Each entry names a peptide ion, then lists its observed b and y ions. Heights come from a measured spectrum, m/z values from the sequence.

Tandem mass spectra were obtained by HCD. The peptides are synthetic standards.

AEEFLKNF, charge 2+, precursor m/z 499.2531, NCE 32
166.086 87 y1
201.087 100 b2
261.158 9 y4^2+
280.129 19 y2
330.130 23 b3
408.224 49 y3
477.198 6 b4
521.308 20 y4
590.282 5 b5
668.377 15 y5
797.419 20 y6
832.420 14 b7

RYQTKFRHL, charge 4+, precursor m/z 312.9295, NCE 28
132.102 23 y1
224.619 6 b3^2+
269.161 17 y2
286.669 13 y4^2+
320.172 71 b2
327.519 7 b7^3+
350.716 16 y5^2+
373.205 6 b8^3+
401.240 10 y6^2+
425.262 16 y3
448.230 19 b3
490.775 18 b7^2+
549.278 4 b4
572.330 100 y4
700.425 8 y5
801.473 4 y6

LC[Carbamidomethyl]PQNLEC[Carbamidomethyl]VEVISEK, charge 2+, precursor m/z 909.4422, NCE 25
274.122 10 b2
363.187 5 y3
476.271 3 y4
575.340 1 y5
704.383 2 y6
726.360 2 b6
772.885 100 y13^2+
852.900 6 y14^2+
963.482 4 y8
1092.524 8 y9
1205.608 3 y10
1319.651 7 y11
1544.762 16 y13

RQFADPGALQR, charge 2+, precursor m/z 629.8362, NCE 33
175.119 10 y1
503.272 2 b4
618.299 85 b5
641.373 100 y6
772.374 2 b7
843.411 7 b8
956.495 3 b9
974.505 2 y9
1084.553 3 b10
1102.564 3 y10

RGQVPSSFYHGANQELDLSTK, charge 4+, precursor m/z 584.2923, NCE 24
147.113 6 y1
214.130 2 b2
221.132 2 b4^2+
248.160 6 y2
269.658 7 b5^2+
313.174 6 b6^2+
335.193 14 y3
338.697 9 y6^2+
342.188 46 b3
356.690 1 b7^2+
387.193 1 b10^3+
441.257 95 b4
448.277 21 y4
467.248 2 y8^2+
467.893 12 b13^3+
510.580 10 b14^3+
553.594 5 b15^3+
563.304 75 y5
570.609 1 y15^3+
580.286 28 b10^2+
588.299 2 y11^2+
591.289 4 b16^3+
608.797 3 b11^2+
625.342 4 b6
631.971 45 y17^3+
644.315 17 b12^2+
656.828 3 y12^2+
676.388 100 y6
701.337 52 b13^2+
712.374 4 b7
738.360 5 y13^2+
765.366 67 b14^2+
805.430 30 y7
811.894 9 y14^2+
829.887 47 b15^2+
855.410 14 y15^2+
859.442 2 b8
898.926 21 y16^2+
943.943 4 b17^2+
947.453 28 y17^2+
1022.505 2 b9
1175.590 2 y11

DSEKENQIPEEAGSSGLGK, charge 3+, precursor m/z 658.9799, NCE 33
147.113 2 y1
203.066 7 b2
204.134 10 y2
317.218 4 y3
352.148 11 b6^2+
374.240 6 y4
416.178 17 b7^2+
460.204 2 b4
461.272 11 y5
516.254 54 y11^2+
548.304 6 y6
589.246 9 b5
605.325 24 y7
676.362 24 y8
703.289 14 b6
805.405 24 y9
831.348 55 b7
934.448 16 y10
944.432 13 b8
1031.500 100 y11

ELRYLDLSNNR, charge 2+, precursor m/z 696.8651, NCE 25
175.119 5 y1
289.162 1 y2
399.235 6 b3
403.205 1 y3
490.237 5 y4
562.298 1 b4
575.802 4 y9^2+
603.321 80 y5
632.344 100 y10^2+
675.382 2 b5
718.348 10 y6
790.409 72 b6
831.432 4 y7
903.493 4 b7
990.525 2 b8
994.495 11 y8
1104.568 2 b9
1218.611 4 b10

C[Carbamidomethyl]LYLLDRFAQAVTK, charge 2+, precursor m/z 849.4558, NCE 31
147.113 44 y1
248.160 100 y2
274.122 44 b2
347.229 22 y3
418.266 22 y4
437.185 44 b3
550.269 11 b4
640.826 56 b10^2+
676.345 44 b11^2+
712.898 11 y12^2+
920.531 22 y8
1035.558 11 y9
1148.642 22 y10
1152.587 33 b9
1261.726 22 y11
1280.646 33 b10
1351.683 44 b11
1424.790 22 y12
1450.751 67 b12
1551.799 22 b13

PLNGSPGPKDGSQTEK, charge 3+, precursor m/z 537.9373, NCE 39
147.113 75 y1
211.144 35 b2
276.155 18 y2
325.187 9 b3
377.203 31 y3
446.722 8 y8^2+
469.241 12 b5
495.249 32 y9^2+
523.759 28 y10^2+
572.286 100 y11^2+
615.802 16 y12^2+
644.312 17 y13^2+
649.315 44 y6
701.334 27 y14^2+
757.876 12 y15^2+
764.342 34 y7
892.437 10 y8
989.490 20 y9
1046.511 20 y10
1143.564 51 y11

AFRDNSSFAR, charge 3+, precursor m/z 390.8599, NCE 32
175.119 64 y1
197.116 4 y3^2+
219.113 7 b2
246.156 61 y2
375.214 4 b3
393.224 100 y3
476.733 21 y8^2+
480.257 61 y4
490.241 21 b4
550.268 43 y9^2+
567.289 14 y5
604.284 36 b5
681.331 4 y6
691.316 11 b6
778.348 4 b7
796.358 7 y7

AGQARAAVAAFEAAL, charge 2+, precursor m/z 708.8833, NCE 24
132.102 3 y1
203.139 9 y2
274.176 6 y3
398.725 5 b9^2+
403.219 5 y4
434.243 19 b10^2+
484.263 1 b5
507.778 26 b11^2+
550.287 5 y5
555.300 2 b6
572.299 100 b12^2+
607.817 80 b13^2+
621.324 2 y6
626.337 5 b7
643.336 22 b14^2+
692.361 2 y7
725.405 15 b8
796.442 12 b9
867.480 25 b10
1014.548 10 b11
1143.591 9 b12
1214.628 5 b13

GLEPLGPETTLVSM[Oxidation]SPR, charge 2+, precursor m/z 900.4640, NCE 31
171.113 19 b2
175.119 1 y1
272.172 6 y2
300.155 7 b3
359.204 7 y3
397.208 7 b4
506.239 4 y4
510.292 4 b5
567.314 12 b6
593.271 30 y5
617.311 14 y11^2+
645.822 10 y12^2+
692.340 20 y6
702.364 5 y13^2+
750.890 100 y14^2+
793.409 1 b8
805.424 16 y7
815.411 3 y15^2+
906.471 19 y8
1007.519 21 y9
1136.562 5 y10
1233.614 50 y11
1290.636 55 y12
1403.720 8 y13
1500.773 15 y14